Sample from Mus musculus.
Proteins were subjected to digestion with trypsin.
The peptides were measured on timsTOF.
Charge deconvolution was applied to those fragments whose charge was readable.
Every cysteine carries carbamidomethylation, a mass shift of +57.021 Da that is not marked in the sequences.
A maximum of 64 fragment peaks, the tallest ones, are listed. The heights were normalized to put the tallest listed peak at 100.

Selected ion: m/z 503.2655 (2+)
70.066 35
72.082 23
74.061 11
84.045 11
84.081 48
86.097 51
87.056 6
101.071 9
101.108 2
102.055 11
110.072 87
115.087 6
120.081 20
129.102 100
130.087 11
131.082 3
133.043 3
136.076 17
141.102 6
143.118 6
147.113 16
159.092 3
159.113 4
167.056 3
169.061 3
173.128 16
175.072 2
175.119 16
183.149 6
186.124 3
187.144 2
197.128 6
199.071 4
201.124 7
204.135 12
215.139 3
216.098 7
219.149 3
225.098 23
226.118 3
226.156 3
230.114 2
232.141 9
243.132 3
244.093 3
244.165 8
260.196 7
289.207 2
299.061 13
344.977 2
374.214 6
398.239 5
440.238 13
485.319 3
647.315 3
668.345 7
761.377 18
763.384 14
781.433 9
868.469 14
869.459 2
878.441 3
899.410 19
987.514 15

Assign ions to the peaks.
86.097 (L/I immonium) | 110.072 (H immonium) | 175.119 (y1) | 225.098 (b2) | 232.141 (y2) | 440.238 (y4) | 668.345 (y6) | 781.433 (y7) | 868.469 (y8)

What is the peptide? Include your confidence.
1. HSILDAHGR	99%

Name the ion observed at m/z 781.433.
m/z 781.433, ion y7, the last 7 residues (ILDAHGR), charge 1+.